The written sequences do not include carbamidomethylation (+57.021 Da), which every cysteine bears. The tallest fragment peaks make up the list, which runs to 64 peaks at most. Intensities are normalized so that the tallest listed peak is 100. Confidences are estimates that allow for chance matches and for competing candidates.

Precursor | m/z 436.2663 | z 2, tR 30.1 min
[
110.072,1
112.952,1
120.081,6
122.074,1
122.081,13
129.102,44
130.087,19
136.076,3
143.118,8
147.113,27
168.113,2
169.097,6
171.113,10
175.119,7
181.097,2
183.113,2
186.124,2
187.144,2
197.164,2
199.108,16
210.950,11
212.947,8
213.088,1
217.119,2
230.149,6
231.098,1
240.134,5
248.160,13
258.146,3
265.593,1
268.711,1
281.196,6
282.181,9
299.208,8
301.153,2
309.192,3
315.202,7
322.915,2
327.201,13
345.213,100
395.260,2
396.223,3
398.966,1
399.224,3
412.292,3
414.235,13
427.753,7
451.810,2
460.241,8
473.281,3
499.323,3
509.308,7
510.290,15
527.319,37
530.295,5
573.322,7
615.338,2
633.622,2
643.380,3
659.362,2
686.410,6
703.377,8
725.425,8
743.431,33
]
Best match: KGIIDPTK (almost certain, 99%)
Precursor error: +0.7 ppm
Explained intensity: 76%
Backbone bonds with an ion: 7 of 7
Source protein: 60 kDa heat shock protein, mitochondrial (HSPD1, P10809)
Organism: Homo sapiens
Labelled peaks: 147.113 [y1]; 248.160 [y2]; 345.213 [y3]; 460.241 [y4]; 573.322 [y5]; 686.410 [y6]; 743.431 [y7]; 186.124 [b2]; 299.208 [b3]; 412.292 [b4]; 527.319 [b5]; 725.425 [b7]; 129.102 [y1-18]; 130.087 [y1-17]; 230.149 [y2-18]; 327.201 [y3-18]; 168.113 [b2-18]; 169.097 [b2-17]; 281.196 [b3-18]; 282.181 [b3-17]; 509.308 [b5-18]; 510.290 [b5-17]; 499.323 [a5]; 427.753 [precursor-17(2+)]; 143.118 [internal-GI-28]; 171.113 [internal-GI]; 181.097 [internal-PT-18]; 199.108 [internal-PT]; 213.088 [internal-DP]; 399.224 [internal-GIID]

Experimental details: The sample was taken from Homo sapiens. Spectra were acquired by HCD fragmentation.